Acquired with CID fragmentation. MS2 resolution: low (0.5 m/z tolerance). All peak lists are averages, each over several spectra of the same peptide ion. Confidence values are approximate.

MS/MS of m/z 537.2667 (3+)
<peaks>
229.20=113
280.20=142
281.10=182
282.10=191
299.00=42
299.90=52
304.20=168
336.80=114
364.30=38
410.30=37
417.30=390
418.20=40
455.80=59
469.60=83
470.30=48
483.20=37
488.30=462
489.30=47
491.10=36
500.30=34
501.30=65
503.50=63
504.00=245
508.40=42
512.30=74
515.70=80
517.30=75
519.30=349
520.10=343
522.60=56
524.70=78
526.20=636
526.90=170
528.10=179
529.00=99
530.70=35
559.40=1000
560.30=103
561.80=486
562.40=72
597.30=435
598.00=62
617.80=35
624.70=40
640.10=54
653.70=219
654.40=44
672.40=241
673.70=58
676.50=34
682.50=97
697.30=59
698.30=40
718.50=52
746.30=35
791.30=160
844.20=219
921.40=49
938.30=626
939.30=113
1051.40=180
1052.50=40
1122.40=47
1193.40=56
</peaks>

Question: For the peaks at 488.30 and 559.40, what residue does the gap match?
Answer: A gap of 71.10 fits alanine (A), residue mass 71.04.

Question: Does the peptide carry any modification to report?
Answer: No, nothing to report.

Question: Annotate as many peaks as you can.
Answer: 229.20 -> b2-18, 280.20 -> y5^2, 304.20 -> y2, 336.80 -> y6^2, 410.30 -> y7^2, 417.30 -> y3, 418.20 -> y3 isotope, 469.60 -> b8^2, 488.30 -> y4, 489.30 -> y4 isotope, 515.70 -> y9-18^2, 517.30 -> b9-18^2, 524.70 -> y9^2, 526.20 -> b9^2, 559.40 -> y5, 560.30 -> y5 isotope, 561.80 -> b10^2, 597.30 -> b11^2, 653.70 -> b12^2, 672.40 -> y6, 682.50 -> y12^2, 718.50 -> b13^2, 791.30 -> b7, 921.40 -> b8-17, 938.30 -> b8, 939.30 -> b8 isotope, 1051.40 -> b9, 1052.50 -> b9 isotope, 1122.40 -> b10, 1193.40 -> b11

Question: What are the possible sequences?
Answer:
1. VFDAENDFIAALER: 99%